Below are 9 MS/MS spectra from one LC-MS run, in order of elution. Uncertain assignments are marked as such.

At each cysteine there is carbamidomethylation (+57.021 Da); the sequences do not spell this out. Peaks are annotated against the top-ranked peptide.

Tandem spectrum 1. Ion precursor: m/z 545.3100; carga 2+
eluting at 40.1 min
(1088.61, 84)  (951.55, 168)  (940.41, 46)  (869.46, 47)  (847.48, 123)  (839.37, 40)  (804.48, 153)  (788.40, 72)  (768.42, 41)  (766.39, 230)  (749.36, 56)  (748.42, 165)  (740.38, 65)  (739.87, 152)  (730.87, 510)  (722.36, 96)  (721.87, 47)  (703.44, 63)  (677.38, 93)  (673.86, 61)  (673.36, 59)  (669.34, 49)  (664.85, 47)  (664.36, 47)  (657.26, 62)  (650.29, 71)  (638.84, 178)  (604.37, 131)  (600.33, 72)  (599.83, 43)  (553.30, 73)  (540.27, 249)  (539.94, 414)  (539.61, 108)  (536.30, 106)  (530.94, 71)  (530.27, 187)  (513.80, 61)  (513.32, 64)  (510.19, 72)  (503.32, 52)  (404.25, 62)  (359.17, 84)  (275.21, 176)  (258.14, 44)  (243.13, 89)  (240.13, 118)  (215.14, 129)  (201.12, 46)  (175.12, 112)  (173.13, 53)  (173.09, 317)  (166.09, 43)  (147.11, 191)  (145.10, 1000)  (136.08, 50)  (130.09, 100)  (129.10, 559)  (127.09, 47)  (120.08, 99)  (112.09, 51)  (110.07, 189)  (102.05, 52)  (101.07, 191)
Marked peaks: 147.11 is y1, 503.32 is y4, 677.38 is y6, 748.42 is y7, 847.48 is y8, 243.13 is b2, 129.10 is y1-H2O, 130.09 is y1-NH3, 102.05 is a1, 215.14 is a2, 536.30 is parent-H2O++
Candidate: ELVASSLKDK
ID confidence: fairly confident, 85%
Precursor error: -2.1 ppm
Intensity explained: 20%
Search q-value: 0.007
Likely co-fragmented peptide: TADEQHFTVTVEKK/3 at m/z 544.95, with 173.09 is b2, 275.21 is y2, 404.25 is y3, 604.37 is y5, 703.44 is y6, 804.48 is y7, 951.55 is y8, 1088.61 is y9

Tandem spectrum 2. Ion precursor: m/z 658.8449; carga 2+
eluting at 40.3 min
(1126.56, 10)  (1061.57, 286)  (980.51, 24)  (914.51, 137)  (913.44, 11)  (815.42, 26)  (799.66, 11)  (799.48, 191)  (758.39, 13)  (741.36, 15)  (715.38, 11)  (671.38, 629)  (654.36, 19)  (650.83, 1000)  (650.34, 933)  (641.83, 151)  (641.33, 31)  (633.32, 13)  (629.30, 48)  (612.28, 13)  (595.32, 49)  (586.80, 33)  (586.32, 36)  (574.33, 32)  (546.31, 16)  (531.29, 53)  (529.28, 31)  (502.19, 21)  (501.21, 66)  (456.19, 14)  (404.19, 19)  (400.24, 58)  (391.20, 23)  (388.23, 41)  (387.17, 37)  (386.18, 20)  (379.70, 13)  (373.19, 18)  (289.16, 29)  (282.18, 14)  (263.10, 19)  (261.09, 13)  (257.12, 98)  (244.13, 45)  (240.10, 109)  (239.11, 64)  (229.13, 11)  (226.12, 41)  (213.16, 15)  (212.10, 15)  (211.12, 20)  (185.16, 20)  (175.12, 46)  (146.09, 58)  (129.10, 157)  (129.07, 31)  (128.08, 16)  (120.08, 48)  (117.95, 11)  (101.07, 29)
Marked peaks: no ion series assigned
Candidate: no peptide assigned
A peptide near this m/z would explain some peaks: QQFDKPSVVNR/2 at m/z 659.35, with 175.12 is y1, 257.12 is b2, 289.16 is y2, 388.23 is y3, 404.19 is b3, 574.33 is y5, 671.38 is y6, 799.48 is y7, 914.51 is y8, 1061.57 is y9

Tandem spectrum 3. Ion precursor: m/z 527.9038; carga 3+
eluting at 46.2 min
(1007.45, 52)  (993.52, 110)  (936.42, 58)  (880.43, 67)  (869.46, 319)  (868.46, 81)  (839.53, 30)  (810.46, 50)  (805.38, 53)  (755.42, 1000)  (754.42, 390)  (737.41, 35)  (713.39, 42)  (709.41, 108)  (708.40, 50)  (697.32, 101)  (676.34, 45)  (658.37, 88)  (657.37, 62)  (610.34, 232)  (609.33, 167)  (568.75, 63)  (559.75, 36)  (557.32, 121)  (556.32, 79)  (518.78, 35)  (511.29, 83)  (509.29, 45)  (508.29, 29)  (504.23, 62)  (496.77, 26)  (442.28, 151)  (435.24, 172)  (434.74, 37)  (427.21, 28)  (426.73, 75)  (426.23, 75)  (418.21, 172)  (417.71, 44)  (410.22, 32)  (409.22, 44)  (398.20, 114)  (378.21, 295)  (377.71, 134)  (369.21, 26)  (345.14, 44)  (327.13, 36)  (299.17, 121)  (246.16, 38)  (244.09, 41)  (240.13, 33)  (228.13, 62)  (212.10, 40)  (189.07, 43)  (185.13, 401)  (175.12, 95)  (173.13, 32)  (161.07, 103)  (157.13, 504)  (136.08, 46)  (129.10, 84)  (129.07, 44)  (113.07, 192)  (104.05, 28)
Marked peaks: 175.12 is y1, 676.34 is y6, 805.38 is y7, 936.42 is y8, 1007.45 is y9, 504.23 is y9++, 568.75 is y10++, 697.32 is y13++, 189.07 is b2, 559.75 is y10-H2O++, 161.07 is a2, 104.05 is immonium M
Candidate: GMGSLEAMENGSKDR
ID confidence: fairly confident, 90%
Precursor error: -1.7 ppm
Intensity explained: 10%
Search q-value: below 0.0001
Likely co-fragmented peptide: ALNPTNPVAR/2 at m/z 526.80, with 185.13 is b2, 246.16 is y2, 299.17 is b3, 442.28 is y4, 556.32 is y5, 657.37 is y6, 754.42 is y7, 868.46 is y8

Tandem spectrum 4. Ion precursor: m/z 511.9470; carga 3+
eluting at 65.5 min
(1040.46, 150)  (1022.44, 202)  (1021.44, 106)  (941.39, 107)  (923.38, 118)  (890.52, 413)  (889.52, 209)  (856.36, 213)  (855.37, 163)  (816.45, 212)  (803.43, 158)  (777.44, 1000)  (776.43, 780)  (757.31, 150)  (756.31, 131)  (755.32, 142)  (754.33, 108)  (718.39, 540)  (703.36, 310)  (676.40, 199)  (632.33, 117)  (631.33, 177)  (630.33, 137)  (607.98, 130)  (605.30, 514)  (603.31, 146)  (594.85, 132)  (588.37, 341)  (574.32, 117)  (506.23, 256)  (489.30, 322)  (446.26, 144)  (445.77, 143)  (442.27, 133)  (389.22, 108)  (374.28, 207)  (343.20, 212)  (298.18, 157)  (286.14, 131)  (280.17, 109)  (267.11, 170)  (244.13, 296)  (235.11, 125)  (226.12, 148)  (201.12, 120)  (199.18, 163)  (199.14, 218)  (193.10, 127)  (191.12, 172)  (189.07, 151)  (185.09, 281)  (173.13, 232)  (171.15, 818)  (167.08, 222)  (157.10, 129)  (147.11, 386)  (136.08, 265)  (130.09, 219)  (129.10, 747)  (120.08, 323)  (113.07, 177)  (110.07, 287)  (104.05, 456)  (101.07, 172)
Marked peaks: 147.11 is y1, 574.32 is y5, 703.36 is y6, 816.45 is y7, 506.23 is b4, 605.30 is b5, 718.39 is b6, 129.10 is y1-H2O, 130.09 is y1-NH3, 201.12 is y2-NH3, 442.27 is y4-NH3, 101.07 is immonium Q, 136.08 is immonium Y
Candidate: YRADVLIEDQLAK
ID confidence: confident, 99%
Precursor error: -0.4 ppm
Intensity explained: 26%
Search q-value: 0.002
Likely co-fragmented peptide: VVEHECTPSILGMVDKVK/4 at m/z 511.02, with 199.14 is b2, 374.28 is y3, 489.30 is y4, 588.37 is y5, 776.43 is y7, 855.37 is b7

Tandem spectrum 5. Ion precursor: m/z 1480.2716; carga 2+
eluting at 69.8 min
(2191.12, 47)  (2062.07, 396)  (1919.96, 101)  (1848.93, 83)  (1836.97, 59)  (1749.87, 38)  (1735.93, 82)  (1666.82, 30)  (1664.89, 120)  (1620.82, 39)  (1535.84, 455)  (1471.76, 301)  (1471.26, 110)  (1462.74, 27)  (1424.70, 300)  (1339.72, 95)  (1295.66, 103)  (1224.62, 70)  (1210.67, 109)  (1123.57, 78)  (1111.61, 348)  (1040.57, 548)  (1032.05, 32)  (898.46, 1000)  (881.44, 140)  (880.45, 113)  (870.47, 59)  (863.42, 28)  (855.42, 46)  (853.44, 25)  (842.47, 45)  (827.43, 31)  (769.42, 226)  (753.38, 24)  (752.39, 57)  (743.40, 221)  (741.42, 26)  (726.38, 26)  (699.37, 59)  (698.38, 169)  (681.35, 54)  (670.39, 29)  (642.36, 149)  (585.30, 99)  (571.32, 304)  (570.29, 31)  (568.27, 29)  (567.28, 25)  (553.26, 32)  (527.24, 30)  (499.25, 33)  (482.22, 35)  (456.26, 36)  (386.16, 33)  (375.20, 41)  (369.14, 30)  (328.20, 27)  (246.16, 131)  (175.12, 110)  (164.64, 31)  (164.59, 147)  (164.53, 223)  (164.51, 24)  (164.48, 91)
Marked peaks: 175.12 is y1, 246.16 is y2, 375.20 is y3, 571.32 is y5, 642.36 is y6, 743.40 is y7, 842.47 is y8, 1040.57 is y10, 1111.61 is y11, 1210.67 is y12, 1339.72 is y13, 1535.84 is y15, 1664.89 is y16, 1735.93 is y17, 1836.97 is y18, 2062.07 is y20, 2191.12 is y21, 328.20 is b3, 456.26 is b4, 585.30 is b5, 698.38 is b6, 769.42 is b7, 898.46 is b8, 1123.57 is b10, 1224.62 is b11, 1295.66 is b12, 1424.70 is b13, 1620.82 is b15, 1749.87 is b16, 1848.93 is b17, 1919.96 is b18, 726.38 is y7-NH3, 567.28 is b5-H2O, 568.27 is b5-NH3, 681.35 is b6-NH3, 752.39 is b7-NH3, 880.45 is b8-H2O, 881.44 is b8-NH3, 670.39 is a6, 741.42 is a7, 870.47 is a8, 1471.26 is parent-H2O++, 1471.76 is parent-NH3++, 386.16 is internal-QQE, 499.25 is internal-QQEL
Candidate: AKQQELAEPQTAEPVEVAPTVTAPVEAR
ID confidence: confident, 99%
Precursor error: -0.4 ppm
Intensity explained: 87%
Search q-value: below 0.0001

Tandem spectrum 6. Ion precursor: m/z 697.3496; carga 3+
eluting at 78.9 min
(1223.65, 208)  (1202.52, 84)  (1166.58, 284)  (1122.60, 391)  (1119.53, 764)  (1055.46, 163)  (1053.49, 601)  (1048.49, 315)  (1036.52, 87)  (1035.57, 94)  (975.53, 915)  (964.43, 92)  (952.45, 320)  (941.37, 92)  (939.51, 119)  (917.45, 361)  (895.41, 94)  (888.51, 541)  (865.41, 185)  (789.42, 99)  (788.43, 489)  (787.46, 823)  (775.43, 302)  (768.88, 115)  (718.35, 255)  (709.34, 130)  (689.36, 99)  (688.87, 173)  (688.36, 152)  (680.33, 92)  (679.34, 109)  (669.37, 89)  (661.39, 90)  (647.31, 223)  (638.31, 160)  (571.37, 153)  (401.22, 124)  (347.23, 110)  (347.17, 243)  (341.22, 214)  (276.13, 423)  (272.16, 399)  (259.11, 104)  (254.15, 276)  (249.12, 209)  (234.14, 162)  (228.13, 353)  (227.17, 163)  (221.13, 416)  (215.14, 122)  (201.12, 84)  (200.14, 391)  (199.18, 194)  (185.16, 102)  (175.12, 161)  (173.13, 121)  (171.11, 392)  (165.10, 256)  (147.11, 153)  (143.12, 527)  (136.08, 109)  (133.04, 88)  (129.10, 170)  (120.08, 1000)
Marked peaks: 147.11 is y1, 661.39 is y7, 775.43 is y8, 888.51 is y9, 1035.57 is y10, 638.31 is b6, 709.34 is b7, 895.41 is b9, 1055.46 is b10, 1202.52 is b11, 129.10 is y1-H2O, 647.31 is y12-NH3++, 718.35 is y14-NH3++, 254.15 is internal-AVT-H2O, 272.16 is internal-AVT, 120.08 is immonium F, 133.04 is immonium C(cam)
Candidate: HVGMNVAADCFINSAVTGVK
ID confidence: fairly confident, 90%
Precursor error: +8.8 ppm
Intensity explained: 26%
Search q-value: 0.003
Likely co-fragmented peptide: NLLTSFAGESQAR/2 at m/z 697.35, with 175.12 is y1, 228.13 is b2, 341.22 is b3, 865.41 is y8, 952.45 is y9, 1053.49 is y10, 1166.58 is y11

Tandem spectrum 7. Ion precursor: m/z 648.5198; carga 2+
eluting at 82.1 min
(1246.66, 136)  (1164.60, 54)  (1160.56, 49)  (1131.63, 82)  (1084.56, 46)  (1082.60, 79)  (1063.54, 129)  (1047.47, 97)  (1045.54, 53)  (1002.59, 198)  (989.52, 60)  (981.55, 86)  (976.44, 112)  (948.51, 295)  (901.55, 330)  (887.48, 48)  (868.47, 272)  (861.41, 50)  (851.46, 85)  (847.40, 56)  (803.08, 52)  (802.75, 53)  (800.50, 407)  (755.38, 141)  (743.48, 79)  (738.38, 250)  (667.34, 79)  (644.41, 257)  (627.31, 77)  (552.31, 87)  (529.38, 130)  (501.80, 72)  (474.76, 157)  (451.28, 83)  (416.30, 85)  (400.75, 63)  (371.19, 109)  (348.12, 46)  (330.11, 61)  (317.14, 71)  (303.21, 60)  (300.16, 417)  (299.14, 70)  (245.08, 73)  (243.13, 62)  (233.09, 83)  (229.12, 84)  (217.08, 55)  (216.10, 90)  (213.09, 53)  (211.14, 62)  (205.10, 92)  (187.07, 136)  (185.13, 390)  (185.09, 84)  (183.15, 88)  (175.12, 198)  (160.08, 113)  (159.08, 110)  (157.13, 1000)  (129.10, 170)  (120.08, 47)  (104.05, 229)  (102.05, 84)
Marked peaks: no ion series assigned
Candidate: no peptide assigned
A peptide near this m/z would explain some peaks: ALDALEGFKGDNIDETTGVDIIKR/4 at m/z 648.34, with 175.12 is y1, 185.13 is b2, 300.16 is b3, 303.21 is y2, 371.19 is b4, 416.30 is y3, 529.38 is y4, 644.41 is y5, 743.48 is y6, 800.50 is y7, 901.55 is y8, 1002.59 is y9, 1131.63 is y10, 1246.66 is y11

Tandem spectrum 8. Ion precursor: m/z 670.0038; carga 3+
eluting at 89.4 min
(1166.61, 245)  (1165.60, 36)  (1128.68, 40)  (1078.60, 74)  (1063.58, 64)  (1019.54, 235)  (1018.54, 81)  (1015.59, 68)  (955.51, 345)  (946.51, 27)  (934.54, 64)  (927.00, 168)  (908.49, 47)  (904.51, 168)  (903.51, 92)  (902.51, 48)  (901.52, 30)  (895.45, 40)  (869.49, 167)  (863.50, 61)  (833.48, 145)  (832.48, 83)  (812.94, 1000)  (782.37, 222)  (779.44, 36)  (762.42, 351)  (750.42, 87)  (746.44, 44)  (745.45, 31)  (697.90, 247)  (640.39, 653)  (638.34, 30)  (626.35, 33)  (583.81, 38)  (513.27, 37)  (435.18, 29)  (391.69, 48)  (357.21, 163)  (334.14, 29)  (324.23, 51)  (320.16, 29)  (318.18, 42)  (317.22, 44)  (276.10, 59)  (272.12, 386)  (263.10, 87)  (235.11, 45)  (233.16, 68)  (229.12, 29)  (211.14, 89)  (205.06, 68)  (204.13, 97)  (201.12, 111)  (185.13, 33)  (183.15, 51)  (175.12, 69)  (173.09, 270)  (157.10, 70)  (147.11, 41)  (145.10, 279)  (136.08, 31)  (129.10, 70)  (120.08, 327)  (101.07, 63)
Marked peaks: 147.11 is y1, 782.37 is y6, 391.69 is y6++, 895.45 is y7, 185.13 is b2, 513.27 is b5, 626.35 is b6, 129.10 is y1-H2O, 101.07 is immonium Q, 120.08 is immonium F
Candidate: LAEQALSSGQQLPEDFFK
ID confidence: fairly confident, 90%
Precursor error: -2.7 ppm
Intensity explained: 12%
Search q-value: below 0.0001

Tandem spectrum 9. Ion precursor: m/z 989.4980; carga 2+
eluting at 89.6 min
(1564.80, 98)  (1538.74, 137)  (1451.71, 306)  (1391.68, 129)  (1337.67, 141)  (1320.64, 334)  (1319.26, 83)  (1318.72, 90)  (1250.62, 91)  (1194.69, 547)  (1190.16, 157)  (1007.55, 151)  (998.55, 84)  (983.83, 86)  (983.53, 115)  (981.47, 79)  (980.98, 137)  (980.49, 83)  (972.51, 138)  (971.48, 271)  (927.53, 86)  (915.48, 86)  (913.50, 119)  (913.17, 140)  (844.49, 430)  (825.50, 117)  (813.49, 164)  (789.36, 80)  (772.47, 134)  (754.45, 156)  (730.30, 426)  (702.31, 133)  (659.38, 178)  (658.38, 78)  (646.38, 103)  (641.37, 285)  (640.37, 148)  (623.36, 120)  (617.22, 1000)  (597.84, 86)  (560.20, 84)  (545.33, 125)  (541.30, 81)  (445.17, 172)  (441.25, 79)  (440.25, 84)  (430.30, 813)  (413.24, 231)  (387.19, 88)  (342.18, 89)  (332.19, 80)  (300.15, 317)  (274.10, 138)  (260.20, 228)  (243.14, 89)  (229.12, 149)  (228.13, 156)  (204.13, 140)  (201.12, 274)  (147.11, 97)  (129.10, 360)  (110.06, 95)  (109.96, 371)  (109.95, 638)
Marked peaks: no ion series assigned
Candidate: no peptide assigned
A peptide near this m/z would explain some peaks: DLTGSITNIKGDEIANKPVANPLSALQGK/3 at m/z 988.87, with 147.11 is y1, 204.13 is y2, 229.12 is b2, 332.19 is y3, 387.19 is b4, 813.49 is y8, 915.48 is b9, 927.53 is y9, 1194.69 is y12

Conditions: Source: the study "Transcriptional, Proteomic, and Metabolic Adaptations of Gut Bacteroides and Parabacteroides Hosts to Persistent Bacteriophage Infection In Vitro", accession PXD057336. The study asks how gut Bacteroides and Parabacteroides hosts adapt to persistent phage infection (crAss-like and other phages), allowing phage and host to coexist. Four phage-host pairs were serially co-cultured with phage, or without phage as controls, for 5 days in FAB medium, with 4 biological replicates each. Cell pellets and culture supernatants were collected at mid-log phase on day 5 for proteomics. Protease used: trypsin. The mass spectrometer used was Orbitrap Exploris 480, with HCD as the fragmentation method.